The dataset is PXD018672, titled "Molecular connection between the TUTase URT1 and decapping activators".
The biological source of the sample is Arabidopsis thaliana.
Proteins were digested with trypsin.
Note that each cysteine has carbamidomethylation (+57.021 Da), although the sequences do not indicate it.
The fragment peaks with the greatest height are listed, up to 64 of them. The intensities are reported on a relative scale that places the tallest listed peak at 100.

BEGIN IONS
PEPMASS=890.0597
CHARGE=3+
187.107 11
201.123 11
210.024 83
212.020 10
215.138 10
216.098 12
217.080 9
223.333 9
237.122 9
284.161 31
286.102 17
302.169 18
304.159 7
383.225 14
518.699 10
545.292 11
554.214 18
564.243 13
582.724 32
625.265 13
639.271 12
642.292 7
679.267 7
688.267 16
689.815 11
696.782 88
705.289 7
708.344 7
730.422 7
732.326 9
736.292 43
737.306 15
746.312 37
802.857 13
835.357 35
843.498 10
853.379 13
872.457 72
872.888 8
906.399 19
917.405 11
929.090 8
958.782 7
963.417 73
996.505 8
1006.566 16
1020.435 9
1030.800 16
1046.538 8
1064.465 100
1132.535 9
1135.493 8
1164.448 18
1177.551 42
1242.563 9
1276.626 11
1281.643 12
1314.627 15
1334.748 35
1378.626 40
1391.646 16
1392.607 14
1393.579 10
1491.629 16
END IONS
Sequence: AEHHTEGCNAGIDVITGAVGDMEER
Chance of being right: 0.99
Close rivals: none
Modified residues: only the fixed ones
Elemental formula: C107H170N34O42S2
Precursor mass error: -3.0 ppm
Bonds covered: 15 of 24
Fragment ions:
mz,ion
215.138,IT internal
304.159,y2
518.699,b9 2+
554.214,b10 2+
564.243,y4
582.724,b11 2+
639.271,b12 2+
679.267,y5
688.267,b13-NH3 2+
696.782,b13 2+
705.289,b6
736.292,y6
737.306,b14-H2O 2+
746.312,b14 2+
802.857,b15 2+
835.357,y7
853.379,b16 2+
872.888,b17-H2O 2+
906.399,y8
917.405,b18 2+
963.417,y9
1064.465,y10
1164.448,b11
1177.551,y11
1276.626,y12
1391.646,y13
1491.629,b14